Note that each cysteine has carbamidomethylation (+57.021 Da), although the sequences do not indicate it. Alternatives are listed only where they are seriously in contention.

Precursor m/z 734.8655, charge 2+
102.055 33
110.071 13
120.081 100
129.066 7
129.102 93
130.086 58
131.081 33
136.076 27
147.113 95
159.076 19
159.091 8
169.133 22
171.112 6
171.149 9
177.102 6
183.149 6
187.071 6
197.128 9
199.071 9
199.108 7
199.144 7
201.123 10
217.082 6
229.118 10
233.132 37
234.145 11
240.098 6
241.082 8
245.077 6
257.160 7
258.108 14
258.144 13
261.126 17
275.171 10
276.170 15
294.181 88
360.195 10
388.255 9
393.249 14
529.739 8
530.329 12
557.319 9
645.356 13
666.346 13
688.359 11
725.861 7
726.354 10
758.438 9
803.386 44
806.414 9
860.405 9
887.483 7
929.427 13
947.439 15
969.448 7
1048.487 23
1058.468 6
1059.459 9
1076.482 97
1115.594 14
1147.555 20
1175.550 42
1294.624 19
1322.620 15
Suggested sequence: RTLWMDGSEVFK - 99%
Modifications: none; Molecular formula: C66H101N17O19S; Share of listed intensity explained: 70%; Source protein: Beta-ketoacyl-[acyl-carrier-protein] synthase III (fabH, A3DDZ1); Residues: 215-226; Observed mass: 1467.716 Da; Order not shown by the fragments: R1-W4
Peak annotations: 147.11 -> y1, 294.18 -> y2, 393.25 -> y3, 666.35 -> y6, 557.32 -> b4, 688.36 -> b5, 803.39 -> b6, 860.41 -> b7, 947.44 -> b8, 1076.48 -> b9, 1175.55 -> b10, 1322.62 -> b11, 129.10 -> y1-H2O, 130.09 -> y1-NH3, 276.17 -> y2-H2O, 929.43 -> b8-H2O, 1058.47 -> b9-H2O, 1059.46 -> b9-NH3, 529.74 -> b9-H2O^2, 1048.49 -> a9, 1147.56 -> a10, 1294.62 -> a11, 725.86 -> precursor-H2O^2, 726.35 -> precursor-NH3^2, 199.07 -> int. SE-H2O, 201.12 -> int. EV-CO, 217.08 -> int. SE, 229.12 -> int. EV, 102.06 -> immonium E, 120.08 -> immonium F, 159.09 -> immonium W
Probable second peptide in the scan: SAGSM[Oxidation]HLLDEQEELDAALQK [z=3] - 159.08 -> b2, 275.17 -> y2, 388.26 -> y3, 530.33 -> y5, 645.36 -> y6, 758.44 -> y7, 887.48 -> y8

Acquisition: Conditions of this sample: organism: SEM1b microbial consortium (Ruminiclostridium thermocellum, Coprothermobacter proteolyticus, Methanothermobacter thermautotrophicus and others); material: cells from culture; medium: spruce cellulose medium; time: 13 h. Proteins were digested with trypsin. Fragment spectra were generated by HCD and measured on Q Exactive.